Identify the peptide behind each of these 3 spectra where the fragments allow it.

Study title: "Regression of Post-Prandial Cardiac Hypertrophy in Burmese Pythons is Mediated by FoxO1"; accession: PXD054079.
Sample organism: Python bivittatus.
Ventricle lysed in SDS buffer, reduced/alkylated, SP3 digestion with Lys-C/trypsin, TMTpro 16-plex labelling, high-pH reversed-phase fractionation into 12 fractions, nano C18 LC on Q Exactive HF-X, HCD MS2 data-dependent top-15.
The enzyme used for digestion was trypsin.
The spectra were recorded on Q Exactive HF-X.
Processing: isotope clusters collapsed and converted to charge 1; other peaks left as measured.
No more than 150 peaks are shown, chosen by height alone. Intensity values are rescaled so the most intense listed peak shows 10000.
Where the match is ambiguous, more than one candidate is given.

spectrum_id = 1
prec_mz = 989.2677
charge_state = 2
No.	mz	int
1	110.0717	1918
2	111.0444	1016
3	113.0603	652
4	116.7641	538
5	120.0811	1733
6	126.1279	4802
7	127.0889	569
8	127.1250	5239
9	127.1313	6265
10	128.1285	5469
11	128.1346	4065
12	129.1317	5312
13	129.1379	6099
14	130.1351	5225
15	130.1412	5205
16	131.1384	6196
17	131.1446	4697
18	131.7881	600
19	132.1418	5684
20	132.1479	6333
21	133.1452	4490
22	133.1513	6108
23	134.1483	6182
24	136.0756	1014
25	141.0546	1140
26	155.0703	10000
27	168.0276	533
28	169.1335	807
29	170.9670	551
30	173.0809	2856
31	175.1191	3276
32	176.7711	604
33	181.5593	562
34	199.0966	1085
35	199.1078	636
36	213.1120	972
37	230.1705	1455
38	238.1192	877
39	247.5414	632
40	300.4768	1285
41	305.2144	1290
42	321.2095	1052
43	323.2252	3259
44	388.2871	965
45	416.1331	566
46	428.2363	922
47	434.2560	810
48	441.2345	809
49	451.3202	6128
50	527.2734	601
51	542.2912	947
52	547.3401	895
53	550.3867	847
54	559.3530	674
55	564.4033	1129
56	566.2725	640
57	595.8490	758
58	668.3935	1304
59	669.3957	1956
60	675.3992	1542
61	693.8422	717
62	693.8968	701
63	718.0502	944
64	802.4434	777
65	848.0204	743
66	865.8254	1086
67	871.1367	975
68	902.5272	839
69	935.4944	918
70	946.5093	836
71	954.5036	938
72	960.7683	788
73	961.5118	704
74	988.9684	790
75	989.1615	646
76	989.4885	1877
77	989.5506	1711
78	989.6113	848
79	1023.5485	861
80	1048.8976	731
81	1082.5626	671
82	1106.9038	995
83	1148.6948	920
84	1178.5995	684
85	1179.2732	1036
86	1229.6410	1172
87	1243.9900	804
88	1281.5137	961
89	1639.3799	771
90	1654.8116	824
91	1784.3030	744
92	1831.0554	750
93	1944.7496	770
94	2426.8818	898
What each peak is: none made
Assignment: unknown

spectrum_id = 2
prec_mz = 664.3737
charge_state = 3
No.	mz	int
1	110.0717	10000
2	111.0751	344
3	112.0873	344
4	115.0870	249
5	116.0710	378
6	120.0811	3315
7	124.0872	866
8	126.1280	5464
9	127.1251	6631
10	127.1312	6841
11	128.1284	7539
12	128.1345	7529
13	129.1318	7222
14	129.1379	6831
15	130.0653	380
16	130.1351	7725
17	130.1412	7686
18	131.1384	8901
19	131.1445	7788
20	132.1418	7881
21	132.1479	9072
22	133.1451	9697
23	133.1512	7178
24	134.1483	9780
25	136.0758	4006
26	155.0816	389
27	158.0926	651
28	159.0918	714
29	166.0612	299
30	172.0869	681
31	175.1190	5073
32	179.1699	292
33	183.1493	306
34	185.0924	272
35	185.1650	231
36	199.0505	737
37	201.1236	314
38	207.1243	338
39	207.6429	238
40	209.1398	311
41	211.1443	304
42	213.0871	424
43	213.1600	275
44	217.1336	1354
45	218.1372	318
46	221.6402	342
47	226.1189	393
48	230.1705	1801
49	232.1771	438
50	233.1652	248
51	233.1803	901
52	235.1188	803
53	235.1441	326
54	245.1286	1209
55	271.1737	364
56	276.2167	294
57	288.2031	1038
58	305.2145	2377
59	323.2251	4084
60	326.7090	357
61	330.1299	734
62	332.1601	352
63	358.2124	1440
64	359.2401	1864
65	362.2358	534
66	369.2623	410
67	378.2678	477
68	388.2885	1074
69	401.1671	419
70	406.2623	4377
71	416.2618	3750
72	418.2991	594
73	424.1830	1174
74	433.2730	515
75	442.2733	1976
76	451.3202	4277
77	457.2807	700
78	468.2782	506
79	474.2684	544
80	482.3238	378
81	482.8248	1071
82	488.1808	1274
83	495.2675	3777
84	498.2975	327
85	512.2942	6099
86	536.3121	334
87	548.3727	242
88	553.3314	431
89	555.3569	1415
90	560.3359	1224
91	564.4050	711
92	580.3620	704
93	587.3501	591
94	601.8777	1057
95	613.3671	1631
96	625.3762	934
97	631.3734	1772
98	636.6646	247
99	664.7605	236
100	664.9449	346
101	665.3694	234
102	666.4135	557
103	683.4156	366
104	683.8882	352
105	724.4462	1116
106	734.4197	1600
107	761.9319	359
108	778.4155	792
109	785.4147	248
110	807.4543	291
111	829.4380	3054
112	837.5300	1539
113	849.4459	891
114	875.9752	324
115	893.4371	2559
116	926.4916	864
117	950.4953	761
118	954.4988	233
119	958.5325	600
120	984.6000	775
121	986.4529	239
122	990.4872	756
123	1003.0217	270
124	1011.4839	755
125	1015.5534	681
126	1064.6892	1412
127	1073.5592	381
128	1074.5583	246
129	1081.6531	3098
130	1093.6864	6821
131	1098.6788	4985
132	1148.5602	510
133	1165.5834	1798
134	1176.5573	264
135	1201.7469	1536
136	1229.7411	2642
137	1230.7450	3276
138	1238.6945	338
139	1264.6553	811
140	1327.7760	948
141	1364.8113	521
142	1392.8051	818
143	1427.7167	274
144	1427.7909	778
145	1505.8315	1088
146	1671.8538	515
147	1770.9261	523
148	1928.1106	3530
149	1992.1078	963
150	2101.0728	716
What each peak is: none made
Assignment: unknown

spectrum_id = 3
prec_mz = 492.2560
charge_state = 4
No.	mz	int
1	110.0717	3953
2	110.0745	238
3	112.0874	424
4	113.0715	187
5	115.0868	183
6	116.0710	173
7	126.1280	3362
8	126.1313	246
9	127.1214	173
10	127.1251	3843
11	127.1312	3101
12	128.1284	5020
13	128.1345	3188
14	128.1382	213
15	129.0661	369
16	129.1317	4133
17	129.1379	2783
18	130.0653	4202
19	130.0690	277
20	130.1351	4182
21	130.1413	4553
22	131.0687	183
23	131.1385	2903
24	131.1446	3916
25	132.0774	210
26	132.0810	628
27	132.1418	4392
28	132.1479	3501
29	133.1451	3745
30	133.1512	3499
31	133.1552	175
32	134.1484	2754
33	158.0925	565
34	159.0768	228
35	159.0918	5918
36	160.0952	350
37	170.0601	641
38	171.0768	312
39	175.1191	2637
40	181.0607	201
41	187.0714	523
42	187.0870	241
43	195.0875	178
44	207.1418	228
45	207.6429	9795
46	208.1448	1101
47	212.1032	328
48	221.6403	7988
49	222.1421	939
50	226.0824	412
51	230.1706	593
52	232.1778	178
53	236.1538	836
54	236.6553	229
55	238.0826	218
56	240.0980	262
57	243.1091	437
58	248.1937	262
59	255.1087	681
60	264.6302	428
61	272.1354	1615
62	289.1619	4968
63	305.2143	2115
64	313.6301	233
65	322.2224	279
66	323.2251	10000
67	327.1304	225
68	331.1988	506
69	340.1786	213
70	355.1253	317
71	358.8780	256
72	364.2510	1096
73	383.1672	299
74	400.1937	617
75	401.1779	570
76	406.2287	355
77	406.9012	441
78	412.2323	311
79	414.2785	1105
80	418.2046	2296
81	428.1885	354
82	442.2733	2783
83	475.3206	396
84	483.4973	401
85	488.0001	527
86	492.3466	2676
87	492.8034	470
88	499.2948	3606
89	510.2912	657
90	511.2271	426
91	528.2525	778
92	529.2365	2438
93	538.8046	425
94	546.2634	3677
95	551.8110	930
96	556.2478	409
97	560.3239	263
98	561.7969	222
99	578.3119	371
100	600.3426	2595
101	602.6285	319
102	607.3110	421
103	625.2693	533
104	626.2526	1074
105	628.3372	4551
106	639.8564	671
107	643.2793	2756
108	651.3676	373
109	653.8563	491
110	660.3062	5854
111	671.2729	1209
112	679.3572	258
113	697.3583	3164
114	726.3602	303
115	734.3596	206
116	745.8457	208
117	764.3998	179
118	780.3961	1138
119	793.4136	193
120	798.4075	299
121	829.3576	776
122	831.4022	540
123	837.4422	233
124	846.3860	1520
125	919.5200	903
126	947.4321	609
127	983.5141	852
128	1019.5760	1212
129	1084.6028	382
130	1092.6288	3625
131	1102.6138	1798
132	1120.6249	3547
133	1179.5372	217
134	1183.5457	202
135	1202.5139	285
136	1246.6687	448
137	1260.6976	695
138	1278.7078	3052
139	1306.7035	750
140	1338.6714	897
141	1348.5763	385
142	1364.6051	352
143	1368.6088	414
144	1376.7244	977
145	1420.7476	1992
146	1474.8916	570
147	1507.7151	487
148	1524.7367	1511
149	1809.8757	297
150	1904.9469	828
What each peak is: none made
Assignment: unassigned